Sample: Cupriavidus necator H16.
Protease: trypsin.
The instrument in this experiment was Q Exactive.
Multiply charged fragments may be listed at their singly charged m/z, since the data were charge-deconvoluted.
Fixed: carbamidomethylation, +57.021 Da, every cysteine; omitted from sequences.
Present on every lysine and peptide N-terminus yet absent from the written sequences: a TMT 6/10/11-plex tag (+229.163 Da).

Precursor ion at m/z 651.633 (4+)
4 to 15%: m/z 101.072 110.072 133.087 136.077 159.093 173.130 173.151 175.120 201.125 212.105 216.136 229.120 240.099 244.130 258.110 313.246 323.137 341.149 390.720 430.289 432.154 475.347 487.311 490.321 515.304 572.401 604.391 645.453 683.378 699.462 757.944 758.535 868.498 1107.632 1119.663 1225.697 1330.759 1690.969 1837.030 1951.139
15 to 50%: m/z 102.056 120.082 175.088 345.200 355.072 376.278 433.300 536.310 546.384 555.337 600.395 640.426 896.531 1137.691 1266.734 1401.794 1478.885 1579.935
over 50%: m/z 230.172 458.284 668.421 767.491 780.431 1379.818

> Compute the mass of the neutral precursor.
Evaluating 4 × (m/z − 1.00728) gives 2602.503 Da.

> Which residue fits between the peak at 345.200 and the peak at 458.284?
Taking the difference yields 113.084, in agreement with leucine or isoleucine (L/I), residue mass 113.084.

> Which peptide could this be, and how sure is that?
1. DIPIVEQTVLEKPFCK: almost certain, 99%

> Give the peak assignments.
101.07 imm Q | 102.06 imm E | 120.08 imm F | 173.13 internal-TV-28 | 201.13 internal-TV | 229.12 internal-VE | 230.17 intact tag | 240.10 internal-EQ-18 | 258.11 internal-EQ | 345.20 b1 | 376.28 y1 | 390.72 y4^2 | 430.29 a2 | 458.28 b2 | 487.31 internal-EK | 536.31 y2 | 555.34 b3 | 600.40 internal-LEK | 640.43 a4 | 668.42 b4 | 683.38 y3 | 699.46 internal-VLEK | 767.49 b5 | 780.43 y4 | 896.53 b6 | 1107.63 b8-18 | 1137.69 y5 | 1266.73 y6 | 1379.82 y7 | 1478.89 y8 | 1579.94 y9 | 1690.97 y10-17 | 1837.03 y11

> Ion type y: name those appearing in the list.
y1, y2, y3, y4, y5, y6, y7, y8, y9 and y11.

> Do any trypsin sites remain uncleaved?
There are none.

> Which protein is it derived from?
Intracellular poly(3-hydroxybutyrate) depolymerase (phaZ1, Q0KCI0), residues 73 to 88.

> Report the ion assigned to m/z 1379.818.
m/z 1379.818 corresponds to y7, i.e. the last 7 residues (LEKPFCK), charge 1+.